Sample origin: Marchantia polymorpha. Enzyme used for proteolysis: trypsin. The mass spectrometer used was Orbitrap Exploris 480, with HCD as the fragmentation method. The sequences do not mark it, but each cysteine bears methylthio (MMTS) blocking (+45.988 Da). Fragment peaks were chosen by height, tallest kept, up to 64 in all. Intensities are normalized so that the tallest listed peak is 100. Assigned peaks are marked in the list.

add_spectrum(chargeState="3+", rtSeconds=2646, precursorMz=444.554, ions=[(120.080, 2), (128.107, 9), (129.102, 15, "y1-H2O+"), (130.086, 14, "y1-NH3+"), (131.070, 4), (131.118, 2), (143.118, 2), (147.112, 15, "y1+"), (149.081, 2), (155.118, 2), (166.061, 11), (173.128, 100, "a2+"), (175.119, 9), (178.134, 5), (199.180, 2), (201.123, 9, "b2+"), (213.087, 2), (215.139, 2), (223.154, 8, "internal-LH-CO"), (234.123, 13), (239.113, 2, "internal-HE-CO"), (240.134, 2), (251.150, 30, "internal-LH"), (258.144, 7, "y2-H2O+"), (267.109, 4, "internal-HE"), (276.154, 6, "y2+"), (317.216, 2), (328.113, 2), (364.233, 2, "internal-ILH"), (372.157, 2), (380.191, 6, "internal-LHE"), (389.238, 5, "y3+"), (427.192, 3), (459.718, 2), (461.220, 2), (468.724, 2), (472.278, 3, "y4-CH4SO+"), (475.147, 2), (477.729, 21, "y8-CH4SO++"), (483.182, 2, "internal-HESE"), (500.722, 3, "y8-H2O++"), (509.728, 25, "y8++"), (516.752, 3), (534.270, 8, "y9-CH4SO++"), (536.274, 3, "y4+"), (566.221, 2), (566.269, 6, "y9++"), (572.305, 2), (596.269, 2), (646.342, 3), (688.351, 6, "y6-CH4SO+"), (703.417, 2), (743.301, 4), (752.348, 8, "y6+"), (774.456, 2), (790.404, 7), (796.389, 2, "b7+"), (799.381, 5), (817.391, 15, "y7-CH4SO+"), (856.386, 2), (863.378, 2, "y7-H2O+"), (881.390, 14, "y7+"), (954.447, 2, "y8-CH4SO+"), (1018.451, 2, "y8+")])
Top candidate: SILHESEM[Oxidation]LEK, probability 0.99
Chemical formula: C56H94N14O21S
Monoisotopic mass: 1330.6439 Da
Explained intensity: 74%
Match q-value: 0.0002
Precursor neutral mass: 1330.640 Da
Stretches of unproven order: S1-I2, S6-E7